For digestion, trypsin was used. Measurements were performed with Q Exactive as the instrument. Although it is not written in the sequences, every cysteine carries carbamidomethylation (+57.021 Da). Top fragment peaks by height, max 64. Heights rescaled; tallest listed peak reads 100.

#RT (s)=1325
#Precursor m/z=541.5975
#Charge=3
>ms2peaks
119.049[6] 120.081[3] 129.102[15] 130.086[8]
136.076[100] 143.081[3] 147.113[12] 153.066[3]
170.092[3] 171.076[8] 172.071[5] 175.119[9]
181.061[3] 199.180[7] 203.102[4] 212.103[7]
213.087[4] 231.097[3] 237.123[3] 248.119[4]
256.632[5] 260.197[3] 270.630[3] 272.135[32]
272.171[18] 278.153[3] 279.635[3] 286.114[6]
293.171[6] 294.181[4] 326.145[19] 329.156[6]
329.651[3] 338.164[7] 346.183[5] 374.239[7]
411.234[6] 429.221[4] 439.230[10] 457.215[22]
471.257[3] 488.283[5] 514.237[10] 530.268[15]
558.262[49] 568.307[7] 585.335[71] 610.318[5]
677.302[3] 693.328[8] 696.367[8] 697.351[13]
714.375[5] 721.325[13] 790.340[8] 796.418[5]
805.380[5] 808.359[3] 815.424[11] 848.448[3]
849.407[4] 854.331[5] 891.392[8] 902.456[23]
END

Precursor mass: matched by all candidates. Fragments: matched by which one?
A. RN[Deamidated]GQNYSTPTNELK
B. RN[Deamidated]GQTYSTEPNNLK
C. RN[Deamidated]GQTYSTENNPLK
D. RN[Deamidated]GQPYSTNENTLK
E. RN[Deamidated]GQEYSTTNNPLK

RN[Deamidated]GQTYSTEPNNLK, candidate B.

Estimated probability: 99%
What each peak is: 147.113: y1 +K; 260.197: y2 +L; 374.239: y3 +N; 488.283: y4 +N; 585.335: y5 +P; 293.171: y5++; 714.375: y6 +E; 815.424: y7 +T; 902.456: y8 +S; 272.135: b2 +RN[Deamidated]; 329.156: b3 +G; 457.215: b4 +Q; 558.262: b5 +T; 279.635: b5++; 721.325: b6 +Y; 808.359: b7 +S; 129.102: y1-H2O; 130.086: y1-NH3; 471.257: y4-NH3; 568.307: y5-NH3; 696.367: y6-H2O; 697.351: y6-NH3; 270.630: b5-H2O++; 790.340: b7-H2O; 891.392: b8-H2O; 429.221: a4; 530.268: a5; 693.328: a6; 203.102: internal TE-CO; 212.103: internal PN; 213.087: internal TE-H2O; 231.097: internal TE; 326.145: internal PNN; 439.230: internal PNNL; 136.076: imm(Y)